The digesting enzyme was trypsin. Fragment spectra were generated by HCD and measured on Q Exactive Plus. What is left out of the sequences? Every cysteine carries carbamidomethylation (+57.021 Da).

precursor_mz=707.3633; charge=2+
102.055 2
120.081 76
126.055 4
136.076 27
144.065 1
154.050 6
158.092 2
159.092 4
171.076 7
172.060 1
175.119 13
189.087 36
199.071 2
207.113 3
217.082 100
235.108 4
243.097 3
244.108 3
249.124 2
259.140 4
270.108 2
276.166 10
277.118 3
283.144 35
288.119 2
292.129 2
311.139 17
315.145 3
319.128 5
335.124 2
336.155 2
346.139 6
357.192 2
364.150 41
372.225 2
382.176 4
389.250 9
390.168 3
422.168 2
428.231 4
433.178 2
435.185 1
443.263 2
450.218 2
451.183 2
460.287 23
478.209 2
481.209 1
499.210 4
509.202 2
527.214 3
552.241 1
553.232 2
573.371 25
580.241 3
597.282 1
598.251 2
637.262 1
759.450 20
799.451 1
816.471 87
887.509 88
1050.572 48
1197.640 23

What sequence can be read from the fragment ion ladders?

The 2+ precursor ion, m/z 707.3633, has neutral mass 1412.712 Da.

Starting from water plus a proton (19.018), the y series reads from the C-terminus:
y1 175.119: +156.101 = R
y2 276.166: +101.047 = T
y3 389.250: +113.084 = L/I
y4 460.287: +71.037 = A
y5 573.371: +113.084 = L/I
y6 759.450: +186.079 = W
y7 816.471: +57.021 = G
y8 887.509: +71.038 = A
y9 1050.572: +163.063 = Y
y10 1197.640: +147.068 = F
Gap between the last y ion and the whole peptide (MH+): 216.08 = a gap (could be D + T, or E + S, in either order)

The b-ion series, read from the N-terminus, with a start of 1.007 (one proton):
b2 217.082: +216.075 = a gap (could be D + T, or E + S, in either order)
b3 364.150: +147.068 = F
b4 527.214: +163.064 = Y
b5 598.251: +71.037 = A

Sequence with mass gaps: (216.075 Da)FYAGWLALTR. Read L as L or I.

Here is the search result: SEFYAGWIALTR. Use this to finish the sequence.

216.075 = SE (calculated 216.075)
Whole peptide: calculated 1412.709 Da, measured 1412.712.

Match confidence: 99%
Peak labels: y1 at 175.12, y2 at 276.17, y3 at 389.25, y4 at 460.29, y5 at 573.37, y6 at 759.45, y7 at 816.47, y8 at 887.51, y9 at 1050.57, y10 at 1197.64, b2 at 217.08, b3 at 364.15, b4 at 527.21, b5 at 598.25, y1-NH3 at 158.09, y2-NH3 at 259.14, y3-NH3 at 372.23, y4-NH3 at 443.26, y7-NH3 at 799.45, b2-H2O at 199.07, b3-H2O at 346.14, b4-H2O at 509.20, b5-H2O at 580.24, b6-H2O at 637.26, a2 at 189.09, a3 at 336.16, int YA-CO at 207.11, int YA at 235.11, int GW at 244.11, int EF-CO at 249.12, int EF at 277.12, int FY-CO at 283.14, int YAG at 292.13, int FY at 311.14, int AGW at 315.15, int GWI at 357.19, int FYA at 382.18, int AGWI at 428.23, int YAGW at 478.21, immonium E at 102.06, immonium F at 120.08, immonium Y at 136.08, immonium W at 159.09